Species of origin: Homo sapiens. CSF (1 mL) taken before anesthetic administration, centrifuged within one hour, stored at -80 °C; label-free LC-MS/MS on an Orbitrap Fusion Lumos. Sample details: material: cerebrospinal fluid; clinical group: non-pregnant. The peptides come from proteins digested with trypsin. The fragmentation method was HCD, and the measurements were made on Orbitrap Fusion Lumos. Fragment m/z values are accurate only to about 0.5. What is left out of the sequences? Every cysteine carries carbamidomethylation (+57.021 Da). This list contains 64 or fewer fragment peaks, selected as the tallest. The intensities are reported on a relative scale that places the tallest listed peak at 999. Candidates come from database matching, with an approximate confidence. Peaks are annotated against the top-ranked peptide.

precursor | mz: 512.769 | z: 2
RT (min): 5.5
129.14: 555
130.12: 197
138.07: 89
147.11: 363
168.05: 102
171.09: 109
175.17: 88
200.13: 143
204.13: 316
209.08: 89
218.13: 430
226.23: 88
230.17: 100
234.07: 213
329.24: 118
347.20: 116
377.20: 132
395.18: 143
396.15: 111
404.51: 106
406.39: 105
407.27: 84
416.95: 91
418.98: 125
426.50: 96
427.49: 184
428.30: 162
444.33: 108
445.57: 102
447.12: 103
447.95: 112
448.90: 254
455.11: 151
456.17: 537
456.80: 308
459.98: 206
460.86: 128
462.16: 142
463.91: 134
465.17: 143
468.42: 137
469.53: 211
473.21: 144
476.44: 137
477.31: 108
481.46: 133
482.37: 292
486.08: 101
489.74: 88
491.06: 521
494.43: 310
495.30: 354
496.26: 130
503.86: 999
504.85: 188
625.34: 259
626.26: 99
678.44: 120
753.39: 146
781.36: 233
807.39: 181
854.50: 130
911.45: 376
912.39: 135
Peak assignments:
ion	m/z
prec-H2O++	503.86
y1-H2O	129.14
y8++	456.17
y2	218.13
y8	911.45
y1	147.11
y5	625.34
b7	807.39
y6	753.39
y2-H2O	200.13
y4	462.16
y8 isotope	912.39
y6++	377.20
y7	854.50
b6	678.44
y3	347.20
b2	171.09
y5 isotope	626.26
Interpretation: IGTKYN[+0.9840]EAK, 0.98
PTMs: deamidation on N6 | Molecular formula: C45H73N11O16 | Monoisotopic mass: 1023.5237 Da | Share of listed intensity explained: 40% | Bond coverage: 8 of 8 | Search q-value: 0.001 | Taxon: Homo sapiens | Neutral mass: 1023.523 Da